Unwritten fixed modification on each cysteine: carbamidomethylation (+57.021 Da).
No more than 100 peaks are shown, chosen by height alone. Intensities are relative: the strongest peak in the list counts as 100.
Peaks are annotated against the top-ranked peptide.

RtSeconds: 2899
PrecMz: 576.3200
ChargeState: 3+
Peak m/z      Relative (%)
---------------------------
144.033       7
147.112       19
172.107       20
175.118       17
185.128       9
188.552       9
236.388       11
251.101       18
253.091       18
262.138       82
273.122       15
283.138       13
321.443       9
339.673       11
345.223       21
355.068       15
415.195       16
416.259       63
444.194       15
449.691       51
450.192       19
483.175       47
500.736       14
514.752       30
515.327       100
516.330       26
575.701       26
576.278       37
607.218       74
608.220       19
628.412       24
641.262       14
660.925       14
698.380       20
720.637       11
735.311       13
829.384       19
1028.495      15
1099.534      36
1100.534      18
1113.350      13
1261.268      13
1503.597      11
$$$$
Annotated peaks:
515.33: y5
416.26: y4
1099.53: b11
514.75: b10²⁺
516.33: y5+i
628.41: y6
345.22: y3
698.38: b6
1100.53: b11+i
175.12: y1
1028.50: b10
Potential peptides:
1. VDDRVIGSADALVAAVR (highly likely)
Mods: none
Error: +0.5 ppm
Matched intensity: 35%
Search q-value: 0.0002
From protein: Peptidase S1 and S6, chymotrypsin/Hap (MSMEG_5486, A0R3I6)
Residues: 397-413
Taxon: Mycolicibacterium smegmatis
Residues the ladder does not order: V1-I6, G7-D10, A15-V16

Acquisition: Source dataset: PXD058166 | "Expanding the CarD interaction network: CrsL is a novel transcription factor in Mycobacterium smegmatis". The sample material stems from Mycolicibacterium smegmatis. Experimental condition: material: cells; genotype: ApeB-FLAG; treatment: anhydrotetracycline induction; dose: 10 ng/mL anhydrotetracycline; time: stationary phase (24 h); medium: Middlebrook 7H9 with 0.2% glycerol and 0.05% Tween 80; extract: anti-FLAG immunoprecipitation eluate. The proteins had been digested by trypsin. Instrument: Orbitrap Fusion Lumos (fragmentation by HCD).